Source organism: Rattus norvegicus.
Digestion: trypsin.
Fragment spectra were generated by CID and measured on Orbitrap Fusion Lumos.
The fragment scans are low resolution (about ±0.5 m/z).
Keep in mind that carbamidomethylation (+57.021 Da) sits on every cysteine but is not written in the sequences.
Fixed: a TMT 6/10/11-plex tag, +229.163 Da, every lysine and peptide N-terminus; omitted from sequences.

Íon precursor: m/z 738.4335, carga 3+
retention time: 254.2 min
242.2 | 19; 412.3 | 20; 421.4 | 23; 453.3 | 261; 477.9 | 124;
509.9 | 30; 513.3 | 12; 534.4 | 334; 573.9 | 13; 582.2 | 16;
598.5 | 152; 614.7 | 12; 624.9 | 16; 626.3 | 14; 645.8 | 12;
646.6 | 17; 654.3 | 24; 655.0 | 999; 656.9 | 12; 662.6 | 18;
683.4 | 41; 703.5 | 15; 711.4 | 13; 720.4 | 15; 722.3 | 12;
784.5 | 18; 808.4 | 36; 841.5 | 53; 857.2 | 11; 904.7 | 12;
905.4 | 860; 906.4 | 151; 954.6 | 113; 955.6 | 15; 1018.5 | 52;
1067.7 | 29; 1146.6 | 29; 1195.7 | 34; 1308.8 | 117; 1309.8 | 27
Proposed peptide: LNLLTGLLQLPPELM[+15.9949]FR, confident
Monoisotopic mass: 2212.2856 Da; Precursor mass error: -3.1 ppm; Share of listed intensity explained: 93%; Cleavages seen: 9 of 16; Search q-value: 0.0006; Measured neutral mass: 2212.279 Da; Order taken from the database: L1-L4, P12-E13, L14-R17
Assigned peaks: y4 (582.2); y6 (808.4); y7 (905.4); y7^2+ (453.3); y8 (1018.5); y8^2+ (509.9); y9 (1146.6); b4 (683.4); b5 (784.5); b6 (841.5); b6^2+ (421.4); b7 (954.6); b7^2+ (477.9); b8 (1067.7); b8^2+ (534.4); b9 (1195.7); b9^2+ (598.5); b10 (1308.8); b10^2+ (655.0); y7 iso1 (906.4); b7 iso1 (955.6); b10 iso1 (1309.8)